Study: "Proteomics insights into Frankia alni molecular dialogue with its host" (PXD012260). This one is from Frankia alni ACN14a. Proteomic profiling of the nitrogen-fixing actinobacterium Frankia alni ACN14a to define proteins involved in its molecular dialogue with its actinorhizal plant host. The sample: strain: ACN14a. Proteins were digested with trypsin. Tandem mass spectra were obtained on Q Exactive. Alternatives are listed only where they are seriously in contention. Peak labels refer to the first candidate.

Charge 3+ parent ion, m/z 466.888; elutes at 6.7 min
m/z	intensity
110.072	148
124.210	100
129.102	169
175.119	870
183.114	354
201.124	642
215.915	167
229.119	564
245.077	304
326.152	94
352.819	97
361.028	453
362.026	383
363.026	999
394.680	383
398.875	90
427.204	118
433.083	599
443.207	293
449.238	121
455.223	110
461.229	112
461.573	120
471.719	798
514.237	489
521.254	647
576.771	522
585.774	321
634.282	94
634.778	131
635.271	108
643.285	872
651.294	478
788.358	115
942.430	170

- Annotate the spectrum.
  175.119: y1 +R
427.204: y3 +HD
514.237: y4 +S
651.294: y5 +H
326.152: y5^2+
788.358: y6 +H
394.680: y6^2+
942.430: y8 +GP
471.719: y8^2+
521.254: y9^2+ +V
585.774: y10^2+ +E
643.285: y11^2+ +D
229.119: b2 +LD
443.207: b8^2+
576.771: y10-H2O^2+
634.282: y11-H2O^2+
634.778: y11-NH3^2+
201.124: a2
245.077: internal-DE
110.072: imm. H

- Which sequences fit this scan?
  #1 LDEVGPHHSHDR: very strong

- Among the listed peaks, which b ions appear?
  b2 and b8.

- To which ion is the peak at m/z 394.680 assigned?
  m/z 394.680 represents y6^2+, namely the last 6 residues (HHSHDR), charge 2+.

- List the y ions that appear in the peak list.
  y1, y3, y4, y5, y6, y8, y9, y10 and y11.

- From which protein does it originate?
  Metal-binding protein (FRAAL5807, Q0RDM8), residues 113 to 124.